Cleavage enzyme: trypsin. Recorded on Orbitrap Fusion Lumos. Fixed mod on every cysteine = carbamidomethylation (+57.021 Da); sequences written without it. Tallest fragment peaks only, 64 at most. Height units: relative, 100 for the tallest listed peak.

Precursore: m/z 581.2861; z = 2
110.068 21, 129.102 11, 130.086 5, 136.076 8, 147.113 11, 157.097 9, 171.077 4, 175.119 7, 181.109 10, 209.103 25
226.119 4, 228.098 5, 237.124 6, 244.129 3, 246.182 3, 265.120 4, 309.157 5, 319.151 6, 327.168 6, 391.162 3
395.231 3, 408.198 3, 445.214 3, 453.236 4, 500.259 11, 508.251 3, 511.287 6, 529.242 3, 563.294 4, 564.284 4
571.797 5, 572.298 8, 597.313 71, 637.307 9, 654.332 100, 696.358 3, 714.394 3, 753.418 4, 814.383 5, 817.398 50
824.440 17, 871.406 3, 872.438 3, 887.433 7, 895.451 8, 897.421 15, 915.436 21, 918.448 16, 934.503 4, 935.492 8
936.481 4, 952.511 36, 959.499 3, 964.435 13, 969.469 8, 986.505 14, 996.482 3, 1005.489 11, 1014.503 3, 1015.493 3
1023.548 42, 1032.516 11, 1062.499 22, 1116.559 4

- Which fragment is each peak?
  175.119: y1 +R; 500.259: y4 +PNN; 597.313: y5 +P; 654.332: y6 +G; 817.398: y7 +Y; 918.448: y8 +T; 1062.499: y10 +GS; 157.097: b2 +VG; 244.129: b3 +S; 637.307: y6-NH3; 226.119: b3-H2O; 327.168: b4-H2O; 129.102: a2; 237.124: int(TY-CO); 265.120: int(TY); 309.157: int(PPN); 136.076: imm Y

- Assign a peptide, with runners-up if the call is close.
  VGSTYGPPNNR - 0.99

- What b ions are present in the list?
  b2 and b3.

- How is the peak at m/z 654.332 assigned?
  It is y6 at m/z 654.332: the last 6 residues (GPPNNR), charge 1+.

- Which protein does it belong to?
  AAA+ ATPase domain-containing protein (g.40553, A0A1B6F8M3, Cuerna arida), residues 2524 to 2534 (shared; other genes: 1).